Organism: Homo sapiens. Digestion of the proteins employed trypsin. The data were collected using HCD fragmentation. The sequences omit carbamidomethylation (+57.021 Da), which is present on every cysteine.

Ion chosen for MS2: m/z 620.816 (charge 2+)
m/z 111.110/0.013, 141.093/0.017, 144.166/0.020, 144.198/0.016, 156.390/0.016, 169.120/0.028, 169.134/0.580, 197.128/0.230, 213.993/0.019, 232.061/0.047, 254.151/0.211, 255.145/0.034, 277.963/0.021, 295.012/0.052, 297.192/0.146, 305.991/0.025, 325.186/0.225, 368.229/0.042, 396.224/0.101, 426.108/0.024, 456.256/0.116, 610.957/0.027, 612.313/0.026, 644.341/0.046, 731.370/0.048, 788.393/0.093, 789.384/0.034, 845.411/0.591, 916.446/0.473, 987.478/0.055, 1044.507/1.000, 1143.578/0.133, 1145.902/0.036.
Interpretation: PVGAAGGSSTPSPR
How sure: secure
Alternatives: n/a
Mods: none | Formula: C51H85N17O19 | Theoretical neutral mass: 1239.6208 Da | Backbone bonds with an ion: 9 of 13 | Protein: Killer cell lectin-like receptor subfamily G member 2 (KLRG2, A4D1S0) | Location: 132-145 | Species: Homo sapiens | Precursor neutral mass: 1239.617 Da
Fragment ions:
456.256  y4
644.341  y6
731.370  y7
788.393  y8
845.411  y9
916.446  y10
987.478  y11
1044.507  y12
1143.578  y13
197.128  b2
254.151  b3
325.186  b4
396.224  b5
255.145  y2-17
169.134  a2
297.192  a4
368.229  a5
612.313  p-17^2